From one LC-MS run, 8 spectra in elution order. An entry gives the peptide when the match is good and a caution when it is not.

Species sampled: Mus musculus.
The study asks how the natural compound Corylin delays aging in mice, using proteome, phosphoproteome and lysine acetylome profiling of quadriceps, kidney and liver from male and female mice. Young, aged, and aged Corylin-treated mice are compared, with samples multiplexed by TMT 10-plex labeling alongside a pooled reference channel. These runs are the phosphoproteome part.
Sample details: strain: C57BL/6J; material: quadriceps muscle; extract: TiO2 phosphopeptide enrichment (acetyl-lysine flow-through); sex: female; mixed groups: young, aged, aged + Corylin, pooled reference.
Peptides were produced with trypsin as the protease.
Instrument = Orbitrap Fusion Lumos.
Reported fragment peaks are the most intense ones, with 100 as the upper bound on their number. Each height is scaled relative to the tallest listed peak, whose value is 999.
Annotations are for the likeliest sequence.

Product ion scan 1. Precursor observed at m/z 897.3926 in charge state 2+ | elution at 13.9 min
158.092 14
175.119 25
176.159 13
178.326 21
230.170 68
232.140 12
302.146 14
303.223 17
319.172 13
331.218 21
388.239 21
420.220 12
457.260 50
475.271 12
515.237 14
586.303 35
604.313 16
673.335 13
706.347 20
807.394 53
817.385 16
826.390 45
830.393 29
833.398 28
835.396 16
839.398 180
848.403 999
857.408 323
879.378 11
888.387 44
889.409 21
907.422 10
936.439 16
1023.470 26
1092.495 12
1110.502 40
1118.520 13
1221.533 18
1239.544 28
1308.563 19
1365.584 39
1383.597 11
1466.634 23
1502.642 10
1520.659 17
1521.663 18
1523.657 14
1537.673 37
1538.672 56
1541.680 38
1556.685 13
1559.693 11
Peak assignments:
175.119	y1 +R
232.140	y2 +G
319.172	y3 +S
420.220	y4 +T
706.347	y8
807.394	y9 +T
936.439	y10 +Q(+0.98)
1023.470	y11 +S
331.218	b1 +(+229.16)-T
388.239	b2 +G
475.271	b3 +S
604.313	b4 +E
158.092	y1-NH3
302.146	y3-NH3
1092.495	y12-H3PO4
1221.533	y13-H3PO4
1308.563	y14-H3PO4
1365.584	y15-H3PO4
457.260	b3-H2O
586.303	b4-H2O
673.335	b5-H3PO4
889.409	b7-H3PO4
1118.520	b10-H3PO4
303.223	a1
848.403	parent-H3PO4^2
888.387	parent-H2O^2
230.170	intact tag
Peptide call: (+229.16)-TGSES(+79.97)SQ(+0.98)TGASATSGR, 90%
Chemical formula: C63[13C]4H114N20[15N]O34P; Calculated monoisotopic mass: 1792.7679 Da; Protein match: Eukaryotic translation initiation factor 4B (Eif4b, Q8BGD9); Protein positions: 420-435; Measured neutral mass: 1792.771 Da

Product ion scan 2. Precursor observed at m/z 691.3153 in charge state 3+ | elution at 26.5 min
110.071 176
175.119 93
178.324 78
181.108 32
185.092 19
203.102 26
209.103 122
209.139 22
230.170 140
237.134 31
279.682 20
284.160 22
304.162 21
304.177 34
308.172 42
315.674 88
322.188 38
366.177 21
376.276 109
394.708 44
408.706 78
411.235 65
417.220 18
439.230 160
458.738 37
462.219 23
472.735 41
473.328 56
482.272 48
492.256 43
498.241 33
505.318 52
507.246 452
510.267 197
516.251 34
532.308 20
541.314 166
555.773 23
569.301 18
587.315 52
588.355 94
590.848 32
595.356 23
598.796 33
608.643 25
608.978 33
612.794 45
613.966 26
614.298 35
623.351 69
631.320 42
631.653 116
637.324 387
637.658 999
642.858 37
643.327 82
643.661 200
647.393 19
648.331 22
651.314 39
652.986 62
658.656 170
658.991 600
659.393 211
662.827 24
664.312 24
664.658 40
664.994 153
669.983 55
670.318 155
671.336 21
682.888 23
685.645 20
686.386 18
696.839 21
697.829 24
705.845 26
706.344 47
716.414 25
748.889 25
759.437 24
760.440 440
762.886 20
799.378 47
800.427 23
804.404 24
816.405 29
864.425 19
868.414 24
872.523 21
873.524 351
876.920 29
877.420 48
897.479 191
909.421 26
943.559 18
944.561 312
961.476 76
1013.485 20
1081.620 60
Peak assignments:
175.119	y1 +R
315.674	b3^2 +(+229.16)-ERD
816.405	b5 +GE
408.706	b5^2
472.735	b6^2 +Q
799.378	b5-NH3
1013.485	b7-H3PO4
507.246	b7-H3PO4^2
555.773	b8-H3PO4^2
612.794	b9-H3PO4^2
705.845	b11-H3PO4^2
230.170	intact tag
706.344	b11-H3PO4^2 isotope
Peptide call: (+229.16)-ERDGEQS(+79.97)PNVSLM(+15.99)QR as its M+1 isotope, 20% or (+229.16)-ERDGEQSPNVS(+79.97)LM(+15.99)Q(+0.98)R, 10% or something unlisted, 70%
Measured neutral mass: 2070.924 Da (M+1 peak)

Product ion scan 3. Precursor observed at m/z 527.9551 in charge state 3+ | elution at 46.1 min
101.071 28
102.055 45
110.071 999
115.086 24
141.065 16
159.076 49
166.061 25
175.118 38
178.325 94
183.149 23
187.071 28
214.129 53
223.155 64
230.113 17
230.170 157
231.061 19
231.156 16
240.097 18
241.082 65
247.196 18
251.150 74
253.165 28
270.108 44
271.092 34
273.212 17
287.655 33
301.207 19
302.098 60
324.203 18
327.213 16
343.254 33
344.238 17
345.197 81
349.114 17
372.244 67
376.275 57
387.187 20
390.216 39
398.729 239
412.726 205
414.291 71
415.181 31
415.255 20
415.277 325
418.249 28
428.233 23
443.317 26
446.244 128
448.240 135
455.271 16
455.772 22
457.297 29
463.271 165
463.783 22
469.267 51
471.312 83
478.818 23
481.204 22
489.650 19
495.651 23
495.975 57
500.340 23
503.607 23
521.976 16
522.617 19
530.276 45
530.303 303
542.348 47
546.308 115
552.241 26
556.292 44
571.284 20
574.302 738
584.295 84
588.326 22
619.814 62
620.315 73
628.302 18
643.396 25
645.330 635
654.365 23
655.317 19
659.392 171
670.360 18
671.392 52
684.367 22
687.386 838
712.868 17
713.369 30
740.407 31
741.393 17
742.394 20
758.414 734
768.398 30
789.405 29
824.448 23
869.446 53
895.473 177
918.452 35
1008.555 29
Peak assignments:
175.118	y1 +R
645.330	y5
758.414	y6 +L
895.473	y7 +H
448.240	y7^2
1008.555	y8 +L
574.302	b3 +(+229.16)-SQE
687.386	b4 +L
824.448	b5 +H
412.726	b5^2
469.267	b6^2 +L
628.302	y5-NH3
740.407	y6-H2O
741.393	y6-NH3
428.233	b2-NH3
556.292	b3-H2O
670.360	b4-NH3
546.308	a3
659.392	a4
223.155	int(LH-CO)
251.150	int(LH)
101.071	immonium Q
102.055	immonium E
110.071	immonium H
230.170	intact tag
Peptide call: (+229.16)-SQELHLR(+0.98)PESR, 85% or something unlisted, 15%
Chemical formula: C64[13C]4H113N20[15N]O22; Calculated monoisotopic mass: 1580.8474 Da; Protein match: Nuclear receptor corepressor 2 (Ncor2, Q9WU42); Protein positions: 79-89; Measured neutral mass: 1580.843 Da

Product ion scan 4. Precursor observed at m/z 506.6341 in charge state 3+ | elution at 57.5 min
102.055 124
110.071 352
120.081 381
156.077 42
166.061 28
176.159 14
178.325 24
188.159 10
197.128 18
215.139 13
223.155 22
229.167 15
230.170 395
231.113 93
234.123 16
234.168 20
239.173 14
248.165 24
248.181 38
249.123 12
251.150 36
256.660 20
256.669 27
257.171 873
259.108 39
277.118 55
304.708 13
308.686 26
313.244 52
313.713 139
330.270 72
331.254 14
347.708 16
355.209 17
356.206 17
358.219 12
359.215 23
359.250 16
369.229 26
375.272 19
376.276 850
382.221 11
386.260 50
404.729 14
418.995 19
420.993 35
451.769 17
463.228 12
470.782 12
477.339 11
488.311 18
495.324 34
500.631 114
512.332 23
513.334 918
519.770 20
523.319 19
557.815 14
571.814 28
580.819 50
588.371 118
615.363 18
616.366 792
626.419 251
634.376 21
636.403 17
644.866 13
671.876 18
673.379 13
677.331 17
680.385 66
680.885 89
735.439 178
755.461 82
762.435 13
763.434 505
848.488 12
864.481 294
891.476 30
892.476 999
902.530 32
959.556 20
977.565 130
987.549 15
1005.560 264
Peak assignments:
376.276	y1 +K(+229.16)
513.334	y2 +H
257.171	y2^2
626.419	y3 +L
313.713	y3^2
755.461	y4 +E
902.530	y5 +F
451.769	y5^2
616.366	b2 +(+229.16)-WK(+72.02)
308.686	b2^2
763.434	b3 +F
382.221	b3^2
892.476	b4 +E
1005.560	b5 +L
571.814	b6^2 +H
359.250	y1-NH3
495.324	y2-H2O
369.229	y4-H2O^2
987.549	b5-H2O
588.371	a2
735.439	a3
864.481	a4
977.565	a5
500.631	parent-H2O^3
223.155	int(LH-CO)
249.123	int(FE-CO)
251.150	int(LH)
259.108	int(FE-H2O)
277.118	int(FE)
102.055	immonium E
110.071	immonium H
120.081	immonium F
230.170	intact tag
Peptide call: (+229.16)-WK(+72.02)FELHK(+229.16), 70% or something unlisted, 30%
Measured neutral mass: 1516.880 Da

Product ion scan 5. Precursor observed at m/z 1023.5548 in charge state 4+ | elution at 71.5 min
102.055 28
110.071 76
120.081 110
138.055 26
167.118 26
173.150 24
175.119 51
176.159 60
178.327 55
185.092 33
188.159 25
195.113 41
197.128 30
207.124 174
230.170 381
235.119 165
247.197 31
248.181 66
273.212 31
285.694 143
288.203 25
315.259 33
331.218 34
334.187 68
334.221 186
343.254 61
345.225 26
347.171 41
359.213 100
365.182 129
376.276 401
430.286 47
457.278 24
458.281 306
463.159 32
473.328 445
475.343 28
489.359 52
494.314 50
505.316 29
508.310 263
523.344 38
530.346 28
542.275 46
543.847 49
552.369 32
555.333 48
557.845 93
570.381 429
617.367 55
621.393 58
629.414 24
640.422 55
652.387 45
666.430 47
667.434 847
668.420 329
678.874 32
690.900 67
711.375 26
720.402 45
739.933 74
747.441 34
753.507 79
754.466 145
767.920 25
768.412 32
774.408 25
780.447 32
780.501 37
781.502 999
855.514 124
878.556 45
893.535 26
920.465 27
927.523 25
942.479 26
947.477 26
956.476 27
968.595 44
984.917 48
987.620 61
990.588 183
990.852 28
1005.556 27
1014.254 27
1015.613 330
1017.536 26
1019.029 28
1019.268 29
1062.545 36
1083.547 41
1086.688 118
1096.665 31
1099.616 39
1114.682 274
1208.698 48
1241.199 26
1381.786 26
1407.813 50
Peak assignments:
376.276	y1 +K(+229.16)
473.328	y2 +P
570.381	y3 +P
285.694	y3^2
667.434	y4 +P
334.221	y4^2
754.466	y5 +S
855.514	y6 +T
968.595	y7 +L
1096.665	y9 +GA
359.213	b1 +(+229.16)-E
458.281	b2 +V
555.333	b3 +P
668.420	b4 +L
781.502	b5 +L
878.556	b6 +P
1015.613	b7 +H
508.310	b7^2
1114.682	b8 +V
557.845	b8^2
552.369	y3-H2O
690.900	y12-NH3^2
1208.698	y20-H3PO4^2
739.933	b12-H3PO4^2
331.218	a1
430.286	a2
640.422	a4
753.507	a5
987.620	a7
1086.688	a8
167.118	int(PP-CO)
185.092	int(SP)
195.113	int(PP)
197.128	int(VP)
207.124	int(PH-CO)
235.119	int(PH)
334.187	int(PHV)
463.159	int(PPTS(+79.97))
102.055	immonium E
110.071	immonium H
230.170	intact tag
Peptide call: (+229.16)-EVPLLPHVPPTS(+79.97)PPK(+229.16)S(+79.97)PVSDTLSGALTSPPPK(+229.16) as its M+1 isotope, 55% or (+229.16)-EVPLLPHVPPTS(+79.97)PPK(+229.16)SPVSDTLS(+79.97)GALTSPPPK(+229.16) as its M+1 isotope, 15% or (+229.16)-EVPLLPHVPPTS(+79.97)PPK(+229.16)SPVS(+79.97)DTLSGALTSPPPK(+229.16) as its M+1 isotope, 10% or (+229.16)-EVPLLPHVPPTS(+79.97)PPK(+229.16)SPVSDT(+79.97)LSGALTSPPPK(+229.16) as its M+1 isotope, 10%
Protein match: Nascent polypeptide-associated complex subunit alpha, muscle-specific form (Naca, P70670); Protein positions: 936-967; Measured neutral mass: 4090.190 Da (M+1 peak)

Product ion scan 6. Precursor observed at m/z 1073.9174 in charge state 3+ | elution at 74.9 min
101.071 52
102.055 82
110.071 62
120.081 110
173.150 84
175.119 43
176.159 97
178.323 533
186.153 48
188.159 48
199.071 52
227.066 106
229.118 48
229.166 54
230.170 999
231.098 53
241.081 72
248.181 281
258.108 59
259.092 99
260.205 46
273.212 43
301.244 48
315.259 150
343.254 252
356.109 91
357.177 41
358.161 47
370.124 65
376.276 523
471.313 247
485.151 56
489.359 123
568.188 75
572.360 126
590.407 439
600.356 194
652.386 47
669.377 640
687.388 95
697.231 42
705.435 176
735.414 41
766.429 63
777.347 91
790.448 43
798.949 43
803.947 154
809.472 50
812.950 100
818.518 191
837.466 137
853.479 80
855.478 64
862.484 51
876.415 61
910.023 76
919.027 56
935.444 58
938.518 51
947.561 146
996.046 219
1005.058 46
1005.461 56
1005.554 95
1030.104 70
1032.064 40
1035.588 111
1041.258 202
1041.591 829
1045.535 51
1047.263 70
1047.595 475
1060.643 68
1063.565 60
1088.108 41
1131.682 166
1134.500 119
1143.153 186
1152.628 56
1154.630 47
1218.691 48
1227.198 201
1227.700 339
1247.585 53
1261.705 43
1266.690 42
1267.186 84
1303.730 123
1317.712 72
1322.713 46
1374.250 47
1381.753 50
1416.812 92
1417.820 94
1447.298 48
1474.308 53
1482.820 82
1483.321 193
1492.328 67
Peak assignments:
376.276	y1 +K(+229.16)
489.359	y2 +L
590.407	y3 +T
705.435	y4 +D
818.518	y5 +L
343.254	b1 +(+229.16)-L
471.313	b2 +Q
600.356	b3 +E
935.444	b6 +S(+79.97)PA
669.377	b4-H3PO4
766.429	b5-H3PO4
837.466	b6-H3PO4
1063.565	b8-H3PO4
803.947	b11-H3PO4^2
853.479	b12-H3PO4^2
910.023	b13-H3PO4^2
996.046	b15-H3PO4^2
1088.108	b17-H3PO4^2
315.259	a1
572.360	a3
357.177	int(QLD)
809.472	int(PAPEK(+229.16)G)
101.071	immonium Q
102.055	immonium E
230.170	intact tag
Peptide call: (+229.16)-LQES(+79.97)PAPEK(+229.16)GEVLGDALQLDTLK(+229.16) as its M+1 isotope, 99%
Chemical formula: C131[13C]12H240N30[15N]3O47P; Calculated monoisotopic mass: 3217.7456 Da; Protein match: Nuclear mitotic apparatus protein 1 (Numa1, E9Q7G0); Protein positions: 395-417; Measured neutral mass: 3218.730 Da (M+1 peak)

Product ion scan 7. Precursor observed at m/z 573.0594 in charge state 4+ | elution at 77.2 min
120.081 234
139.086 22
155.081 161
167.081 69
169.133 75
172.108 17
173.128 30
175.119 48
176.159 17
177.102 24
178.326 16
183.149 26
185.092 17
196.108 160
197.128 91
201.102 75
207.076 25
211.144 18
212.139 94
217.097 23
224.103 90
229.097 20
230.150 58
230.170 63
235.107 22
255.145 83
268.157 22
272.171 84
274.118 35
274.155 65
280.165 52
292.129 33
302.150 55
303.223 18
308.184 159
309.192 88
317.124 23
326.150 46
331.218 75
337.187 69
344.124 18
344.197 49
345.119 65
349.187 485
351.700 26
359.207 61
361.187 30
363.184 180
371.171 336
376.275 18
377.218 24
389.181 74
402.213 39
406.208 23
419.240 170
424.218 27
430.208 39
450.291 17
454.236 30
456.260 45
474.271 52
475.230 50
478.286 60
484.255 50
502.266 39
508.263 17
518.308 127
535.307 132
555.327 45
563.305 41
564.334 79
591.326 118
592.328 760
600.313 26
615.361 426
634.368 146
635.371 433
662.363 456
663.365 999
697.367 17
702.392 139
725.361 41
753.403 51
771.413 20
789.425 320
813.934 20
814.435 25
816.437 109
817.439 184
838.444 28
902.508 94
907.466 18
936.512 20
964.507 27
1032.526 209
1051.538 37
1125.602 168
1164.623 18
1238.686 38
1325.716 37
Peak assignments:
175.119	y1 +R
272.171	y2 +P
419.240	y3 +F
518.308	y4 +V
615.361	y5 +P
308.184	y5^2
702.392	y6 +S
351.700	y6^2
789.425	y7 +S
902.508	y8 +L
1125.602	y11 +GS(-18.01)P
563.305	y11^2
1238.686	y12 +L
1325.716	y13 +S
813.934	y16^2 +PGF
331.218	b1 +(+229.16)-T
478.286	b2 +F
535.307	b3 +G
592.328	b4 +G
663.365	b5 +A
817.439	b7 +PG
964.507	b8 +F
1051.538	b9 +S
1164.623	b10 +L
255.145	y2-NH3
402.213	y3-NH3
771.413	y7-H2O
303.223	a1
450.291	a2
564.334	a4
635.371	a5
936.512	a8
139.086	int(S(-18.01)P-CO)
155.081	int(PG)
167.081	int(S(-18.01)P)
169.133	int(PV-CO)
183.149	int(PL-CO)
185.092	int(SP)
197.128	int(PV)
211.144	int(PL)
217.097	int(FS-H2O)
224.103	int(GS(-18.01)P)
235.107	int(FS)
274.118	int(GFS-H2O)
280.165	int(S(-18.01)PL)
292.129	int(GFS)
302.150	int(PGF)
337.187	int(LGS(-18.01)P)
344.197	int(PVF)
389.181	int(PGFS)
502.266	int(PGFSL)
120.081	immonium F
230.170	intact tag
814.435	y16^2 isotope
Peptide call: (+229.16)-TFGGAPGFSLGS(-18.01)PLSSPVFPR, 85% or something unlisted, 15%
Chemical formula: C105[13C]4H162N25[15N]O28; Calculated monoisotopic mass: 2288.2156 Da; Protein match: Desmin (Des, P31001); Protein positions: 17-37; Measured neutral mass: 2288.208 Da

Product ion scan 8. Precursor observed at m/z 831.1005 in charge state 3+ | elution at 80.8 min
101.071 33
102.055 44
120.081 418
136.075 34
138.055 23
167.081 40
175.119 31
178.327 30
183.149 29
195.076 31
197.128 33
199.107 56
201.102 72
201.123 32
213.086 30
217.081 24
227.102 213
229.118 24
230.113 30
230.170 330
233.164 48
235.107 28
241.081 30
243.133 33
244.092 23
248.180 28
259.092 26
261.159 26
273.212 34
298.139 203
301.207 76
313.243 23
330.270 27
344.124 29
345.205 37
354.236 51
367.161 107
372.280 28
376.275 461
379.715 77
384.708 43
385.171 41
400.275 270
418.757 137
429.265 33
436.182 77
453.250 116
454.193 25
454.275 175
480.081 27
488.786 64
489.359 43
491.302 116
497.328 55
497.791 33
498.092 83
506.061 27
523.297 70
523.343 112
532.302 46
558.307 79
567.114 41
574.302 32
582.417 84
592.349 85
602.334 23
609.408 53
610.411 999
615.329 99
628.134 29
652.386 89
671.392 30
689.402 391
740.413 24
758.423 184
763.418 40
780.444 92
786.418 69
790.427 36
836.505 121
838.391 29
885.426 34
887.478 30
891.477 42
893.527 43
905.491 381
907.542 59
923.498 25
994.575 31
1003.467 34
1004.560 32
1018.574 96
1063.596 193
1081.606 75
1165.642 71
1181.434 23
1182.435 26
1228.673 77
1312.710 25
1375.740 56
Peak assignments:
376.275	y1 +K(+229.16)
491.302	y2 +N(+0.98)
592.349	y3 +T
689.402	y4 +P
345.205	y4^2
1003.467	y6 +FS(+79.97)
301.207	b1 +(+229.16)-A
400.275	b2 +V
497.328	b3 +P
610.411	b4 +I
836.505	b6 +PE
907.542	b7 +A
994.575	b8 +S
1081.606	b9 +S
1228.673	b10 +F
1375.740	b11 +F
671.392	y4-H2O
758.423	y5-H3PO4
838.391	y5-H2O
379.715	y5-H3PO4^2
905.491	y6-H3PO4
453.250	y6-H3PO4^2
1018.574	y7-H3PO4
1165.642	y8-H3PO4
1312.710	y9-H3PO4
1063.596	b9-H2O
273.212	a1
372.280	a2
582.417	a4
197.128	int(VP)
199.107	int(PT)
217.081	int(TN(+0.98))
227.102	int(PE)
233.164	int(FI-CO)
235.107	int(SF)
261.159	int(FI)
298.139	int(PEA)
385.171	int(PEAS)
102.055	immonium E
120.081	immonium F
230.170	intact tag
Peptide call: (+229.16)-AVPIPEASSFFIFS(+79.97)PTN(+0.98)K(+229.16), 90%
Chemical formula: C109[13C]8H178N21[15N]2O34P; Calculated monoisotopic mass: 2490.2853 Da; Protein match: Voltage-dependent L-type calcium channel subunit alpha-1S (Cacna1s, Q02789); Protein positions: 770-787; Measured neutral mass: 2490.280 Da